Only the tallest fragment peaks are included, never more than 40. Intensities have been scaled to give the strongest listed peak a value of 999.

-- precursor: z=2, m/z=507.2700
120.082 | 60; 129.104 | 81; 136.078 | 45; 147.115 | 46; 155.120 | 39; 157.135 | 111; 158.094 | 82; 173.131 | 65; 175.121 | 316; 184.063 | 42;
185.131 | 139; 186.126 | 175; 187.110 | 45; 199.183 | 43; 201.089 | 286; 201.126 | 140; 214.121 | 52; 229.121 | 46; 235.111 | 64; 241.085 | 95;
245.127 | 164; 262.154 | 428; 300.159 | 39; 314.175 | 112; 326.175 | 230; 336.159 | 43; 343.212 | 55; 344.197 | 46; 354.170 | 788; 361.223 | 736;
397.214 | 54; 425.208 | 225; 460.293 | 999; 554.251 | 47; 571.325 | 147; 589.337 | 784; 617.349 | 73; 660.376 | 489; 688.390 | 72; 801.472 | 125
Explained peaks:
175.121,y1
262.154,y2
361.223,y3
460.293,y4
589.337,y5
660.376,y6
241.085,b2
354.170,b3
425.208,b4
554.251,b5
158.094,y1-NH3
245.127,y2-NH3
343.212,y3-H2O
344.197,y3-NH3
571.325,y5-H2O
336.159,b3-H2O
326.175,a3
397.214,a4
157.135,internal LA-CO
185.131,internal LA
187.110,internal VS
201.089,internal AE
201.126,internal EV-CO
229.121,internal EV
300.159,internal AEV
314.175,internal ELA
Candidate: [-17.0265]-QELAEVVSR
Reliability: 99%
Modified residues: cyclisation to pyroglutamate on the N-terminus; Molecular formula: C43H72N12O16; Monoisotopic mass: 1012.5189 Da; Mass error: +6.4 ppm; Protein's organism: Homo sapiens

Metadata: The specimen is from Homo sapiens. Peptides were fragmented with HCD.